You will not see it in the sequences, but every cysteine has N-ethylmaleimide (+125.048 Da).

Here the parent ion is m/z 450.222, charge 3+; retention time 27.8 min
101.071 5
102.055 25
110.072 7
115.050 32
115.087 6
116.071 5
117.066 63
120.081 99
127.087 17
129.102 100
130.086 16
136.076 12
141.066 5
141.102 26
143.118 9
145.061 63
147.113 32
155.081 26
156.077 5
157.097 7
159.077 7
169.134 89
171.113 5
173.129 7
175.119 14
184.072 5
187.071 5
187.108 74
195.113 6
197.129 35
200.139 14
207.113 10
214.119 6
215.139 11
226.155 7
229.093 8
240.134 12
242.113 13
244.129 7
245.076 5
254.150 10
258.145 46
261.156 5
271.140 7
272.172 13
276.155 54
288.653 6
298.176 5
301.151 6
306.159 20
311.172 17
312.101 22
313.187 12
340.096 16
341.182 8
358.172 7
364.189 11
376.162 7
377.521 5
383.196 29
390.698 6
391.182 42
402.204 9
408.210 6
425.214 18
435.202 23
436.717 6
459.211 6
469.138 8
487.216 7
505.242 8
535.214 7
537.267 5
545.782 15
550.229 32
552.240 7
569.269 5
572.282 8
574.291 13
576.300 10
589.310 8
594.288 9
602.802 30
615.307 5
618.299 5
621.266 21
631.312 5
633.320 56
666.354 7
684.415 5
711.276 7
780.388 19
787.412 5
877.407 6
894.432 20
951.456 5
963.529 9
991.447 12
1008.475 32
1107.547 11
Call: SGPVNNFK(gg)DEK
ID confidence: almost certain
Close rivals: n/a
Chemical formula: C57H89N17O21
Theoretical neutral mass: 1347.6419 Da
Explained intensity: 52%
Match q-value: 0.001
Taxon: Caenorhabditis elegans
Measured neutral mass: 1347.644 Da
Cleavage: one end was not made by the enzyme
Stretches of unproven order: none
Peak assignments:
102.055  immonium E
117.066  a2
120.081  immonium F
129.102  y1-H2O
130.086  y1-NH3
145.061  b2
147.113  y1
214.119  a3
242.113  b3
254.150  internal GPV
258.145  y2-H2O
276.155  y2
311.172  internal PVN
313.187  a4
341.182  b4
376.162  internal NNF
390.698  y5++
391.182  y3
402.204  y9+++
425.214  internal PVNN
487.216  internal K(gg)DE
505.242  internal FK(gg)D
552.240  b6-NH3
569.269  b6
572.282  internal PVNNF
594.288  y9-NH3++
602.802  y9++
615.307  y4-H2O
618.299  internal NNFK(gg)
631.312  y10++
633.320  y4
780.388  y5
877.407  y6-NH3
894.432  y6
991.447  y7-NH3
1008.475  y7
1107.547  y8

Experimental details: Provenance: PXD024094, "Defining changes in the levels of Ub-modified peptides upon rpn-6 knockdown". Sample species: Caenorhabditis elegans. Sample conditions: material: whole worms; genotype: wild type; time: day 5 of adulthood; extract: diGly (K-ε-GG) peptide enrichment; treatment: rpn-6 RNAi. Digestion: trypsin. The fragmentation method was HCD, and the measurements were made on Q Exactive HF.